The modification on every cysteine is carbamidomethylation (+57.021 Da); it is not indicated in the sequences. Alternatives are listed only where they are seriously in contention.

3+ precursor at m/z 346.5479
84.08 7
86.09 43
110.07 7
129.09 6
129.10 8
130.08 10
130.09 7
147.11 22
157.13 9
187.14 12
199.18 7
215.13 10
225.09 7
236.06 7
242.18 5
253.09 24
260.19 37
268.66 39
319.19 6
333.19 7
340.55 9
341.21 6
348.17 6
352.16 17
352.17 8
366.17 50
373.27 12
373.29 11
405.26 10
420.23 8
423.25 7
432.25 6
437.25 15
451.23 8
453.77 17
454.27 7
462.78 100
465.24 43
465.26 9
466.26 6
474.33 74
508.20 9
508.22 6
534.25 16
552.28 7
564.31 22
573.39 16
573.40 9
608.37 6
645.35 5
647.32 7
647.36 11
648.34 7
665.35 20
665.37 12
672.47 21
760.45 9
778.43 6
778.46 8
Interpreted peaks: 260.19 is y2 +IK | 373.29 is y3 +I | 187.14 is y3²⁺ | 474.33 is y4 +T | 573.40 is y5 +V | 672.47 is y6 +V | 405.26 is y7²⁺ +H | 462.78 is y8²⁺ +D | 366.17 is b3 +LDH | 465.24 is b4 +V | 564.31 is b5 +V | 665.37 is b6 +T | 778.43 is b7 +I | 129.10 is y1-H2O | 130.09 is y1-NH3 | 242.18 is y2-H2O | 453.77 is y8-H2O²⁺ | 454.27 is y8-NH3²⁺ | 348.17 is b3-H2O | 647.36 is b6-H2O | 760.45 is b7-H2O | 437.25 is a4 | 340.55 is p-H2O³⁺ | 352.16 is int. DHV | 451.23 is int. DHVV | 84.08 is imm K-NH3 | 86.09 is imm L/I | 110.07 is imm H
Best hit: LDHVVTIIK
ID confidence: 99%
Not ruled out: none
Mods: none
Mass error: -6.0 ppm
Backbone bonds with an ion: 7 of 8
From protein: Protein arginine N-methyltransferase 1 (PRMT1, Q99873)
Protein's organism: Homo sapiens
Stretches of unproven order: I8-K9

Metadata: Taxon: Homo sapiens. Sample conditions: strain: 201B7 induced pluripotent stem cell line (passage 32); material: cell lysate tryptic digest. Digestion: trypsin. Instrument used: TripleTOF 5600.